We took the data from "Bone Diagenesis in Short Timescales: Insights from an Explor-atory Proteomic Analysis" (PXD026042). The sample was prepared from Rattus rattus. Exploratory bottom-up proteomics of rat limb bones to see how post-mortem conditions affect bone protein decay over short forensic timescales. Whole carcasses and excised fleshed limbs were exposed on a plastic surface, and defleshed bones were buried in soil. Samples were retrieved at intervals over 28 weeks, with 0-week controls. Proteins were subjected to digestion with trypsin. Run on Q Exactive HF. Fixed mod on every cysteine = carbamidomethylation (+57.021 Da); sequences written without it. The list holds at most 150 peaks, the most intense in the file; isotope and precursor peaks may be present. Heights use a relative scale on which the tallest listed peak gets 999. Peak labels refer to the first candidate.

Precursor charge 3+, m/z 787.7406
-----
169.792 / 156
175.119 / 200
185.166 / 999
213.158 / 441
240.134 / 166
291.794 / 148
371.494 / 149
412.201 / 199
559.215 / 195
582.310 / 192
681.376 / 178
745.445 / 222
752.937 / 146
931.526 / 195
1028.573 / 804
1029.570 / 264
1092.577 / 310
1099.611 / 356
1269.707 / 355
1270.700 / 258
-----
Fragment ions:
175.119 → y1
582.310 → y4
681.376 → y5
1092.577 → y8
213.158 → b2
1028.573 → y8-CH4SO
1099.611 → y9-CH4SO
1269.707 → y11-CH4SO
185.166 → a2
412.201 → internal PWQ
1029.570 → y8-CH4SO iso1
1270.700 → y11-CH4SO iso1
Proposed sequence: IVEGWDAEKGIAPWQVM(+15.99)LFR (prob. 90%)
PTMs: oxidation on M17
Precursor error: +0.5 ppm
Source protein: Prothrombin (F2, P18292)
Residues: 360-379
Neutral mass: 2360.200 Da